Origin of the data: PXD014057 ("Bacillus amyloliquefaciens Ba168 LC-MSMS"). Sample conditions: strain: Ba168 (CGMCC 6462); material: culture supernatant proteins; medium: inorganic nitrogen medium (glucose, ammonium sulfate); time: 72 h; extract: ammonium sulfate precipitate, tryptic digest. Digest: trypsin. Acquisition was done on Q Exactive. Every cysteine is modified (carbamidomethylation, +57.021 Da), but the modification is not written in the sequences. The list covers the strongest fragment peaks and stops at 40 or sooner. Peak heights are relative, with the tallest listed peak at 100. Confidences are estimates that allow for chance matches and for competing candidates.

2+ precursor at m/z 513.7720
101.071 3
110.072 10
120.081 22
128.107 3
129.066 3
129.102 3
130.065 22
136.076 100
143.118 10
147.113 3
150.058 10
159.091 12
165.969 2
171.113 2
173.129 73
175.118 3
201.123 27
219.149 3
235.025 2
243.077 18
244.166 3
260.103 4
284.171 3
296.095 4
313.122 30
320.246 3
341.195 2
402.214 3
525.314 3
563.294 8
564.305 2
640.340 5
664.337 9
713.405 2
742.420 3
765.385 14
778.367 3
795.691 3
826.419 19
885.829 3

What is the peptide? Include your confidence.
1. TVWDIAGHK	very high, 99%

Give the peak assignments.
110.07 H immonium, 129.10 y1-18, 147.11 y1, 159.09 W immonium, 173.13 a2, 201.12 b2, 284.17 y2, 341.20 y3, 525.31 y5, 640.34 y6, 826.42 y7

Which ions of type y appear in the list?
y1, y2, y3, y5, y6 and y7.

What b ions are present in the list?
b2.

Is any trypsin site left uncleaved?
None.